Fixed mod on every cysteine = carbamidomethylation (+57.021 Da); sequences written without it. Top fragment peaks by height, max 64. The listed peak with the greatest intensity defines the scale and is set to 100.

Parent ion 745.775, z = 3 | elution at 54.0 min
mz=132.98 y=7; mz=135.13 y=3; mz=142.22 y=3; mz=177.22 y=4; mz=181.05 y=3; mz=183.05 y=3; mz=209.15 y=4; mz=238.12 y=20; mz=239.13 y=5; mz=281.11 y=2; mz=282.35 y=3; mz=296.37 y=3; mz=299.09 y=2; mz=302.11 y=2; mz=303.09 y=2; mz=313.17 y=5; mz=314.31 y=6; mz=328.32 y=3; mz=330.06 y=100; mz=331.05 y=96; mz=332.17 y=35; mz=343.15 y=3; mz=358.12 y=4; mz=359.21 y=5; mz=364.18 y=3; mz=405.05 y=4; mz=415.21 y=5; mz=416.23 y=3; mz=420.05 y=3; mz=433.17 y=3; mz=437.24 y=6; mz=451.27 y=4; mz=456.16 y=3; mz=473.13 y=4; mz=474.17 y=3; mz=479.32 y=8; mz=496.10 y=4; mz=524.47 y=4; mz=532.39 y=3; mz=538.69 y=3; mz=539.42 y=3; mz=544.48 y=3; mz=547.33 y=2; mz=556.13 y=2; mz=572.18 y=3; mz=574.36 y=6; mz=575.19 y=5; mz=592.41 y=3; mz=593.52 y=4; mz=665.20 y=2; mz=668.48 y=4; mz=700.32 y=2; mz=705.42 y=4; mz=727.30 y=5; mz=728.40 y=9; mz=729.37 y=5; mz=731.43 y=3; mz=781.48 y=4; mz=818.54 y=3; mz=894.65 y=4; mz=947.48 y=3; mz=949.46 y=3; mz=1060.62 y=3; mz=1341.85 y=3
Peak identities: 364.18: y3, 479.32: y4, 574.36: y5-H2O, 592.41: y5, 705.42: y6, 728.40: y13 2+, 781.48: b7, 818.54: y7, 894.65: b8, 947.48: y8, 1060.62: y9, 1341.85: y12
Match: LLNIDLVLPIALELLLDCGK
Est. probability: 90%
Modified residues: only the fixed ones; Molecular formula: C103H179N23O29S; Monoisotopic mass: 2234.2960 Da; Intensity explained: 11%; Bond coverage: 9 of 19; Observed mass: 2234.303 Da

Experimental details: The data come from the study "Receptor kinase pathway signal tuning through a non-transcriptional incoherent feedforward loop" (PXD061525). The specimen is from Arabidopsis thaliana. Conditions of this sample: treatment: CLE45 peptide; material: roots; dose: 20 nM; time: 3 h treatment; extract: anti-GFP immunoprecipitate, gel lane 15-250 kDa. Digestion: trypsin. Run on Orbitrap Fusion. Fragment masses are of low resolution, good to about 0.5 m/z.